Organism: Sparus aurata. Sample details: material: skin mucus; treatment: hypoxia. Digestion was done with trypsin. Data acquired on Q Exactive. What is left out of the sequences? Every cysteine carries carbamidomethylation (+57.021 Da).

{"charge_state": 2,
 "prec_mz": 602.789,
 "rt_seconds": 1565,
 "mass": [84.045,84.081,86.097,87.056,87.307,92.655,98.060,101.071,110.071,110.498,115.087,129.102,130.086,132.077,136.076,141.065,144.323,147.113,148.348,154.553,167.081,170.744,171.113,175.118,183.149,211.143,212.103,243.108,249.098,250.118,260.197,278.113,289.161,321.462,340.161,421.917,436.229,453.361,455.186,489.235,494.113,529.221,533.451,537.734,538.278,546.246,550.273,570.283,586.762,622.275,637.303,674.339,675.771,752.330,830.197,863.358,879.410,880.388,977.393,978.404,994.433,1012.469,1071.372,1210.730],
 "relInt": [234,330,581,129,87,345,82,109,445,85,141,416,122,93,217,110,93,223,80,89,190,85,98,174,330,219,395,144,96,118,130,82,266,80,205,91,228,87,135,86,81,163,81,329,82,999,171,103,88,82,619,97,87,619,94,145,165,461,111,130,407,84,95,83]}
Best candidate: LPNQDSNFNR - 0.75
Neutral mass: 1203.563 Da
Peaks accounted for: y9^2 546.246 | y6 752.330 | y5 637.303 | imm L/I 86.097 | y7 880.388 | y8 994.433 | internal-PN 212.103 | a2 183.149 | y9-NH3^2 537.734 | y2 289.161 | imm Q-NH3 84.045 | y3 436.229 | b2 211.143 | internal-PNQ 340.161 | y1 175.118 | y4 550.273 | y7-NH3 863.358 | internal-NQ 243.108 | internal-PNQD 455.186 | imm N 87.056 | imm Q 101.071